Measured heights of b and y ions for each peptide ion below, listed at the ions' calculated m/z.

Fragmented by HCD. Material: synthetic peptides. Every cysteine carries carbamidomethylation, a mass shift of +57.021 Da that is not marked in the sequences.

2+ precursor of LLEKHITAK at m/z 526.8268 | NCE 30
[147.113,39](y1)  [218.150,26](y2)
[227.175,51](b2)  [319.198,29](y3)
[349.221,4](y6++)  [356.218,12](b3)
[413.743,30](y7++)  [418.255,6](b7++)
[432.282,11](y4)  [470.285,71](y8++)
[484.313,3](b4)  [569.341,51](y5)
[621.372,4](b5)  [697.436,39](y6)
[734.456,15](b6)  [826.478,100](y7)
[835.504,10](b7)  [906.541,20](b8)
[939.562,18](y8)

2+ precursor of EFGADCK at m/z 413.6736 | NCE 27
[147.113,6](y1)  [247.107,6](y4++)
[275.618,6](y5++)  [277.118,3](b2)
[307.143,34](y2)  [349.152,7](y6++)
[422.170,60](y3)  [493.208,18](y4)
[550.229,100](y5)  [697.297,3](y6)

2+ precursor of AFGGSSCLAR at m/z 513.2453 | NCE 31
[175.119,3](y1)  [219.113,14](b2)
[246.156,3](y2)  [276.134,3](b3)
[303.655,1](y5++)  [333.156,1](b4)
[347.171,1](y6++)  [359.240,2](y3)
[375.682,1](y7++)  [404.193,1](y8++)
[477.727,4](y9++)  [519.271,4](y4)
[606.303,9](y5)  [693.335,8](y6)
[750.356,14](y7)  [807.378,100](y8)
[954.446,2](y9)

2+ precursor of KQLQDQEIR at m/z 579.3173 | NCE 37
[175.119,33](y1)  [257.161,9](b2)
[288.203,17](y2)  [370.245,4](b3)
[371.198,1](b6++)  [417.246,6](y3)
[545.304,45](y4)  [613.330,2](b5)
[660.331,25](y5)  [788.390,35](y6)
[870.432,1](b7)  [901.474,100](y7)
[1029.532,34](y8)

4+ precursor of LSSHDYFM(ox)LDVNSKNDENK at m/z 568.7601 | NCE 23
[147.113,3](y1)  [201.123,8](b2)
[261.156,6](y2)  [352.156,2](b6++)
[390.198,4](y3)  [425.690,8](b7++)
[425.877,2](y11+++)  [474.723,7](y8++)
[474.889,10](y12+++)  [499.208,26](b8++)
[505.225,2](y4)  [523.912,6](y13+++)
[524.257,27](y9++)  [540.241,7](b5)
[555.750,5](b9++)  [578.266,3](y14+++)
[581.770,49](y10++)  [613.263,7](b10++)
[619.268,5](y5)  [638.312,100](y11++)
[662.295,6](y16+++)  [691.306,26](y17+++)
[703.305,12](b6)  [711.830,46](y12++)
[720.316,62](y18+++)  [785.364,5](y13++)
[827.383,2](b14++)  [850.373,17](b7)
[866.896,2](y14++)  [924.409,2](y15++)
[948.438,2](y8)  [997.408,7](b8)

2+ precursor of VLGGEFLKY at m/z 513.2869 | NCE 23
[182.081,7](y1)  [213.160,37](b2)
[270.181,2](b3)  [310.176,6](y2)
[327.203,1](b4)  [407.211,1](y7++)
[422.750,1](b8++)  [423.260,2](y3)
[456.245,1](b5)  [463.753,6](y8++)
[570.329,2](y4)  [603.314,2](b6)
[699.371,1](y5)  [716.398,5](b7)
[756.393,4](y6)  [813.414,100](y7)
[844.493,4](b8)  [926.498,16](y8)

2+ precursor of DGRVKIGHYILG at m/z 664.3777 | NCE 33
[173.056,1](b2)  [189.123,8](y2)
[329.157,4](b3)  [428.225,2](b4)
[432.246,24](b8++)  [513.778,100](b9++)
[556.320,82](b5)  [570.320,97](b10++)
[602.330,2](y5)  [606.864,7](y11++)
[626.862,32](b11++)  [659.351,1](y6)
[669.404,4](b6)  [726.426,3](b7)
[863.485,7](b8)  [1026.548,4](b9)

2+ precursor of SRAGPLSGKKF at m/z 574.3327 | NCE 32
[166.086,10](y1)  [294.181,40](y2)
[491.793,57](b10++)  [566.330,6](y5)
[582.336,17](b6)  [669.368,20](b7)
[726.389,27](b8)  [854.484,100](b9)
[904.525,4](y9)

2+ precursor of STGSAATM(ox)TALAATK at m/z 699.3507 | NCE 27
[147.113,49](y1)  [189.087,27](b2)
[246.108,12](b3)  [248.160,31](y2)
[319.198,35](y3)  [333.140,22](b4)
[390.235,32](y4)  [404.178,18](b5)
[462.247,16](y9++)  [475.215,14](b6)
[497.766,6](y10++)  [503.319,19](y5)
[533.284,10](y11++)  [574.356,12](y6)
[576.262,9](b7)  [605.311,16](y13++)
[675.404,28](y7)  [822.439,32](y8)
[923.487,100](y9)  [994.524,86](y10)
[1065.561,33](y11)  [1152.593,11](y12)
[1209.614,23](y13)

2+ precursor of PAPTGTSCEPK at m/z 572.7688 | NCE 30
[147.113,1](y1)  [169.097,23](b2)
[244.166,13](y2)  [367.198,1](b4)
[373.208,1](y3)  [440.197,2](y8++)
[488.724,100](y9++)  [524.242,9](y10++)
[533.239,2](y4)  [620.271,4](y5)
[721.319,4](y6)  [778.340,22](y7)
[879.388,19](y8)  [901.372,2](b9)
[976.440,46](y9)  [1047.478,6](y10)

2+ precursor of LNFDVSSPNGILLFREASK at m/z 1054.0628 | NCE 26
[147.113,2](y1)  [228.134,22](b2)
[234.145,16](y2)  [305.182,10](y3)
[375.203,5](b3)  [434.225,5](y4)
[490.230,44](b4)  [589.298,32](b5)
[590.326,23](y5)  [672.885,8](y12++)
[676.330,14](b6)  [716.401,13](y13++)
[737.394,29](y6)  [759.917,23](y14++)
[763.362,10](b7)  [809.452,98](y15++)
[850.478,31](y7)  [866.965,26](y16++)
[937.494,13](b17++)  [940.499,75](y17++)
[963.562,37](y8)  [981.010,11](b18++)
[997.521,26](y18++)  [1031.479,4](b10)
[1076.646,4](y9)  [1133.668,13](y10)
[1144.563,11](b11)  [1257.647,3](b12)
[1344.763,100](y12)  [1431.795,31](y13)
[1518.828,54](y14)  [1617.896,8](y15)

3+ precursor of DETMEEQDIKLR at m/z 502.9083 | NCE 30
[175.119,31](y1)  [245.077,73](b2)
[265.195,23](y4++)  [288.203,22](y2)
[346.124,19](b3)  [386.737,10](y6++)
[416.298,32](y3)  [451.259,28](y7++)
[515.780,90](y8++)  [529.382,26](y4)
[581.300,82](y9++)  [631.824,100](y10++)
[644.409,32](y5)  [772.468,28](y6)
[901.510,37](y7)  [1030.553,45](y8)

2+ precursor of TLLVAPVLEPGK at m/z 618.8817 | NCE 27
[147.113,7](y1)  [215.139,90](b2)
[301.187,31](y3)  [328.223,76](b3)
[370.221,14](y7++)  [405.740,8](y8++)
[427.292,19](b4)  [430.230,5](y4)
[498.329,16](b5)  [511.816,7](y10++)
[543.314,6](y5)  [642.382,4](y6)
[739.435,100](y7)  [810.472,90](y8)
[909.540,66](y9)  [1022.624,56](y10)